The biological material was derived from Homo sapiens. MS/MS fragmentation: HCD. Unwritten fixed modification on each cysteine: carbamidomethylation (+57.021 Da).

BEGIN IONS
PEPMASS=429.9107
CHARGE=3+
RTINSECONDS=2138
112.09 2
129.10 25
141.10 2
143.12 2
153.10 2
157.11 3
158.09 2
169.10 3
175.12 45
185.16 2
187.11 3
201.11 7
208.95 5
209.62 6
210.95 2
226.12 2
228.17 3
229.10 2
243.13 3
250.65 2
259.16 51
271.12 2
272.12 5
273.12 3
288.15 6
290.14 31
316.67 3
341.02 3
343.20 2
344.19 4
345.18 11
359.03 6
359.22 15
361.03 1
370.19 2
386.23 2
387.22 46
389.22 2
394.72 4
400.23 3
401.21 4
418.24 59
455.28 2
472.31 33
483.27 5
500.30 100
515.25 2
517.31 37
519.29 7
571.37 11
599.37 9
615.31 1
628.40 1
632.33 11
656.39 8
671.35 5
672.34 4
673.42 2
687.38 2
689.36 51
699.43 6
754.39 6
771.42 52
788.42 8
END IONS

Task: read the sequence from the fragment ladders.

Precursor m/z 429.9107, charge 3+, neutral mass 1286.710 Da.

For the y series, read from the C-terminus and start from water plus a proton (19.018):
y1 175.12: +156.10 = R
y2 290.14: +115.02 = D
y3 418.24: +128.10 = K
y4 517.31: +99.07 = V
y5 632.33: +115.02 = D
y6 689.36: +57.03 = G
y7 788.42: +99.06 = V
Subtract the last y ion from the whole peptide (MH+): 499.30 = residues not identified by this step

b ladder, read from the N-terminal end, beginning with a proton (1.007):
b2 288.15: +287.14 = a gap that may be M + R, or T + W (this step gives no order)
b3 387.22: +99.07 = V
b4 500.30: +113.08 = L/I
b5 599.37: +99.07 = V
b6 656.39: +57.02 = G
b7 771.42: +115.03 = D

That gives (287.14 Da)VLVGDVKDR; these steps do not settle the rest. Read L as L or I.

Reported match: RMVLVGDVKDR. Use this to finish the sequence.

RM weighs 287.142, for the gap of 287.14.
The whole peptide comes to 1286.713 Da, against 1286.710 measured.

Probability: 99%
Explained peaks: y1 175.12, y2 290.14, y3 418.24, y3^2+ 209.62, y4 517.31, y4^2+ 259.16, y5 632.33, y5^2+ 316.67, y6 689.36, y6^2+ 345.18, y7 788.42, y7^2+ 394.72, b2 288.15, b3 387.22, b4 500.30, b5 599.37, b6 656.39, b7 771.42, y1-18 157.11, y1-17 158.09, y2-17 273.12, y3-18 400.23, y3-17 401.21, y3-17^2+ 201.11, y4-17^2+ 250.65, y5-17 615.31, y6-18 671.35, b2-17 271.12, b3-17 370.19, b4-17 483.27, b7-17 754.39, a3 359.22, a4 472.31, a5 571.37, a6 628.40, internal VK 228.17, internal VGD 272.12, internal DVK 343.20, imm R-17 112.09